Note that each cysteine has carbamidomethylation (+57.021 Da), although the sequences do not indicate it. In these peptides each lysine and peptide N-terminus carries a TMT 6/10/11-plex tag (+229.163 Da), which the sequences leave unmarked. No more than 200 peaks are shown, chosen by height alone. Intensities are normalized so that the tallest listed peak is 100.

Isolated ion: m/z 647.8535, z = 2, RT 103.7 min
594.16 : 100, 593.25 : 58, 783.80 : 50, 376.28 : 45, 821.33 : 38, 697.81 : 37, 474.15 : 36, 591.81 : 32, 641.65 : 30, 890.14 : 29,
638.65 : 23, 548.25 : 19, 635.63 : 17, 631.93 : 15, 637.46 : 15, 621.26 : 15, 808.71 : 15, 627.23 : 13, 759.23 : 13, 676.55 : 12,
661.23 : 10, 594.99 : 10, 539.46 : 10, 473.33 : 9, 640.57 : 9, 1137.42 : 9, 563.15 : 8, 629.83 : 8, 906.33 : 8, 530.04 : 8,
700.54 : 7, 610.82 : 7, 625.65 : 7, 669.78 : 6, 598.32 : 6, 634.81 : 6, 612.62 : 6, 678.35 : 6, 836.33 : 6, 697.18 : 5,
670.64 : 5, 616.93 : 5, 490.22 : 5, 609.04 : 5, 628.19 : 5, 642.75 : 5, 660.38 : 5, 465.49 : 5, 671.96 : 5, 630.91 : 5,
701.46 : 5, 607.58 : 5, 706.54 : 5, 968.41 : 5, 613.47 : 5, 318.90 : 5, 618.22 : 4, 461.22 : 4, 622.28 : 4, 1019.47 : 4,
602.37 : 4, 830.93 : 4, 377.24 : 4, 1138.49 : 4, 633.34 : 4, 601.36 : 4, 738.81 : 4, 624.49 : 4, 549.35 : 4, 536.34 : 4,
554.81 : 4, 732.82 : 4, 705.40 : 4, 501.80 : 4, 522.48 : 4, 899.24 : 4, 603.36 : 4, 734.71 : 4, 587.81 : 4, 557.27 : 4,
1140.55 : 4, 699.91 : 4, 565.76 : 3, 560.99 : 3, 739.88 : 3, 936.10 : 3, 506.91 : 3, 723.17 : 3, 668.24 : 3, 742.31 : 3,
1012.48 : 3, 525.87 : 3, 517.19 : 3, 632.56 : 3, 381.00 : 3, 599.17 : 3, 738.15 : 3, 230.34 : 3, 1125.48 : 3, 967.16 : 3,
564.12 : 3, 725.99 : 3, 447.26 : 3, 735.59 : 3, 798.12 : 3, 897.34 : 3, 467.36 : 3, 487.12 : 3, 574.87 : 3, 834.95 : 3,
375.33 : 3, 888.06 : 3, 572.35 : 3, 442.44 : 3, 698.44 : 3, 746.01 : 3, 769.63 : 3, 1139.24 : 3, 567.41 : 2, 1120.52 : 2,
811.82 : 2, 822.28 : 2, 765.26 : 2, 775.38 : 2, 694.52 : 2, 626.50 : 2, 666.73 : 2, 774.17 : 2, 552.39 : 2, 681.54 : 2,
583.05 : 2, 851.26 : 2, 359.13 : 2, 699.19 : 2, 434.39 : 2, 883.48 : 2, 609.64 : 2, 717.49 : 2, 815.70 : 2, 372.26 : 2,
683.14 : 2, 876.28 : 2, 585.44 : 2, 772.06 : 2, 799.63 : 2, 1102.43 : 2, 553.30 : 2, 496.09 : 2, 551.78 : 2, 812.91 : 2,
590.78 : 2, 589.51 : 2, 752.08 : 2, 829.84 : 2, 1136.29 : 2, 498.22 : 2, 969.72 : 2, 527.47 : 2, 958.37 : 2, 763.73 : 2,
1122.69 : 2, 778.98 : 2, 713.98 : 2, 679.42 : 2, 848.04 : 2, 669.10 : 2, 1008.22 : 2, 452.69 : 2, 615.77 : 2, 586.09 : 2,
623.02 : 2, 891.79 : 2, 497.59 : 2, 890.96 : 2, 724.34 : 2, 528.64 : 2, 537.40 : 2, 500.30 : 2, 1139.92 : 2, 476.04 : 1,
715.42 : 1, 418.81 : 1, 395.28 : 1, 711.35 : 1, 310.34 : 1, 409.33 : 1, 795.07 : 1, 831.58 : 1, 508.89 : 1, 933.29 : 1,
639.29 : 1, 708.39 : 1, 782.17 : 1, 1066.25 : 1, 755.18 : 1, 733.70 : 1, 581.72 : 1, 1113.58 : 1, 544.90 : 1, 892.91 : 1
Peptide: EDWVFLTR (confidence 90%)
Modified residues: only the fixed ones
Formula: C58[13C]4H92N13[15N]O16
Monoisotopic mass: 1293.6920 Da
Share of listed intensity explained: 11%
Cleavages seen: 7 of 7
Protein: Transmembrane protein 145 (Tmem145, Q8C4U2)
Protein positions: 40-47
Protein's organism: Mus musculus
Stretches of unproven order: none
Fragment ions:
b1+	359.13
b2+	474.15
precursor-H2O++	638.65
b3+	660.38
b4+	759.23
y6+	821.33
y6+ M+1	822.28
b5+	906.33
b6+	1019.47
b7+	1120.52

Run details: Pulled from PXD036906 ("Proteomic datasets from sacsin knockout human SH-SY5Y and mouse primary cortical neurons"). The sample originates from Mus musculus. Proteins were subjected to digestion with trypsin. The data were collected using CID fragmentation. Expect fragment mass errors of up to 0.5 m/z.